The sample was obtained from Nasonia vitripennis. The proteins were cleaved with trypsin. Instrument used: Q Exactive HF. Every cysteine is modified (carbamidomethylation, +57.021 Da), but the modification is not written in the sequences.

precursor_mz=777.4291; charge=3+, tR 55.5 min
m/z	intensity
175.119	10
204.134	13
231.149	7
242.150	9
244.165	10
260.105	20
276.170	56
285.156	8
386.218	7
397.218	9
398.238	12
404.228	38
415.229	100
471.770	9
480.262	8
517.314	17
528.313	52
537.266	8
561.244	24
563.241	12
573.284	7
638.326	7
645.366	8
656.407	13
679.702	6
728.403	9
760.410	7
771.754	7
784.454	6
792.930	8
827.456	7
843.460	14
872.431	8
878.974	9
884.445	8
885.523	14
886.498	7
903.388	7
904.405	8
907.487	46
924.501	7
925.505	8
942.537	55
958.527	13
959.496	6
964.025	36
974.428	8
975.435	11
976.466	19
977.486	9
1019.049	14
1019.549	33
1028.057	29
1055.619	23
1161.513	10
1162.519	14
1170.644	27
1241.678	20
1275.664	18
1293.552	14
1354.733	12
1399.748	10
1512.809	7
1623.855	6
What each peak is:
y2	204.134
internal QL	242.150
b2	276.170
b3-18	386.218
y4-18	397.218
b3	404.228
y4	415.229
y9^2	471.770
b4	517.314
y5	528.313
b12^2	638.326
b6	645.366
y6	656.407
b7-18	728.403
p-17^3	771.754
y15^2	792.930
y16^2	843.460
y17^2	878.974
y8	885.523
y18^2	907.487
y9-17	925.505
y9	942.537
b18^2	958.527
y19^2	964.025
y20-18^2	1019.049
y20-17^2	1019.549
y20^2	1028.057
y10	1055.619
y11	1170.644
y12	1241.678
b12	1275.664
Ranked matches:
* FKQLGATTELADLGTQKLPNGK | firm, 99%
Modifications: none; Formula: C103H172N28O33; Precursor mass error: +0.6 ppm; Cleavages seen: 15 of 21; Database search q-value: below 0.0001; From protein: Peptidase M20 dimerisation domain-containing protein (A0A7M7HCK2); Taxon: Nasonia vitripennis; Neutral mass: 2329.265 Da; Order taken from the database: F1-K2, T8-L10, T15-Q16, P19-N20, G21-K22